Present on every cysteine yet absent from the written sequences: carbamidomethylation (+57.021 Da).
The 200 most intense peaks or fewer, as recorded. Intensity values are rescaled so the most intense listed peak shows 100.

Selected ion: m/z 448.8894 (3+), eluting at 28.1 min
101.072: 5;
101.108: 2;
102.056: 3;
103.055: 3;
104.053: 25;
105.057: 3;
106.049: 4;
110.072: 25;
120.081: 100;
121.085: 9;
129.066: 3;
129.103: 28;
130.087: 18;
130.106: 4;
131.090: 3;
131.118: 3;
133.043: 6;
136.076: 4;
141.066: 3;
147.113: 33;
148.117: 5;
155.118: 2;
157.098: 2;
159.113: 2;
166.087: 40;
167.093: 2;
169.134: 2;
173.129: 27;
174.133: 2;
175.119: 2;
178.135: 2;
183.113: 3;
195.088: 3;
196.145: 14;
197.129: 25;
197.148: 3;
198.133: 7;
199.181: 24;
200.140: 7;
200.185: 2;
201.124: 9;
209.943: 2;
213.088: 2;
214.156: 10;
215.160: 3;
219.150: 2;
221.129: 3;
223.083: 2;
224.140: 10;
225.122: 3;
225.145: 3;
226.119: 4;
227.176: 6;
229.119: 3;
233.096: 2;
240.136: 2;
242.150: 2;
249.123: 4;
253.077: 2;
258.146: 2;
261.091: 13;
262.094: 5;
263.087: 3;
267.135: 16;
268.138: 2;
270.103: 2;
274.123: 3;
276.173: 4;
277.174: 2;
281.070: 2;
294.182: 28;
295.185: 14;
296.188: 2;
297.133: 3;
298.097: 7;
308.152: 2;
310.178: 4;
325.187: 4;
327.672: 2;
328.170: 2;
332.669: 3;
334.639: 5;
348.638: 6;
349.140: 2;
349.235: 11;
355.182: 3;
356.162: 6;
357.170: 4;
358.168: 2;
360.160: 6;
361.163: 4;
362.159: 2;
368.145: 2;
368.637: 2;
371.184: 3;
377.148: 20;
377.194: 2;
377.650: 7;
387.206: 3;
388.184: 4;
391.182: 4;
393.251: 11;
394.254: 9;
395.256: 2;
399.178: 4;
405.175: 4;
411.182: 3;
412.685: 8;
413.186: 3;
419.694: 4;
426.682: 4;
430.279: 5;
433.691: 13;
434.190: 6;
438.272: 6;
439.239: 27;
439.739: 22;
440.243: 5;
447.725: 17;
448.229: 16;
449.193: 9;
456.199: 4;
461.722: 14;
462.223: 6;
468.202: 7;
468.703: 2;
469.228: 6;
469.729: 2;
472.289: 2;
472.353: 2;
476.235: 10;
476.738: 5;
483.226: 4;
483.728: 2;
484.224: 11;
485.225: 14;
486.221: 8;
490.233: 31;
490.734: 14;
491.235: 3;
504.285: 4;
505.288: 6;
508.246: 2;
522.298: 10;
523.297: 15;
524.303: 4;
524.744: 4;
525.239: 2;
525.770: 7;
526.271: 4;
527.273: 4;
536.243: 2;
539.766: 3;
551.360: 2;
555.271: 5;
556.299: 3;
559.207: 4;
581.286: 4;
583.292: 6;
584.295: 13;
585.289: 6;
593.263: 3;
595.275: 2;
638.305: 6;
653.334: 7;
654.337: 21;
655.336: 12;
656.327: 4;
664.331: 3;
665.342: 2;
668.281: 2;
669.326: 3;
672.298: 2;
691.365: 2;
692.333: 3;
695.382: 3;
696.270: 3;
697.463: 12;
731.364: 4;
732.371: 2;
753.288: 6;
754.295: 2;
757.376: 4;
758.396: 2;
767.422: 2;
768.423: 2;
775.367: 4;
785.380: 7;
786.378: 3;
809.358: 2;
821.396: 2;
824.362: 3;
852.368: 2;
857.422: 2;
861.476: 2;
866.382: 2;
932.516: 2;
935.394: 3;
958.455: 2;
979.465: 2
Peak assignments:
* 166.087 = y1
* 267.135 = y2
* 821.396 = y8
* 958.455 = y9
* 227.176 = b2
* 387.206 = b3
* 581.286 = b5
* 638.305 = b6
* 785.380 = b7
* 461.722 = b8++
* 979.465 = b9
* 490.233 = b9++
* 539.766 = b10++
* 249.123 = y2-H2O
* 199.181 = a2
* 240.136 = int(GVT-H2O)
* 258.146 = int(GVT)
* 399.178 = int(HGGF)
* 411.182 = int(LCH)
* 468.202 = int(LCHG)
* 110.072 = H immonium
* 120.081 = F immonium
* 133.043 = C(cam) immonium
* 121.085 = F immonium isotope
* 200.185 = a2 isotope
* 268.138 = y2 isotope
* 462.223 = b8++ isotope
* 490.734 = b9++ isotope
* 491.235 = b9++ 2nd isotope
* 786.378 = b7 isotope
Peptide matches:
#1 LLCHGGFHGVTF (confidence 99%)
Modified residues: only the fixed ones
Calculated monoisotopic mass: 1343.6445 Da
Cleavages seen: 10 of 11
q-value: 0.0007
Observed mass: 1343.646 Da
Residues the ladder does not order: none

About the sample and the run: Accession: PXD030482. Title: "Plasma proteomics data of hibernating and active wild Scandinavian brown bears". The origin of the sample is Ursus arctos arctos. Conditions of this sample: material: blood plasma (EDTA); extract: 50K MWCO filter permeate. Peptides were produced with trypsin as the protease. MS/MS on Q Exactive HF, fragmentation by HCD.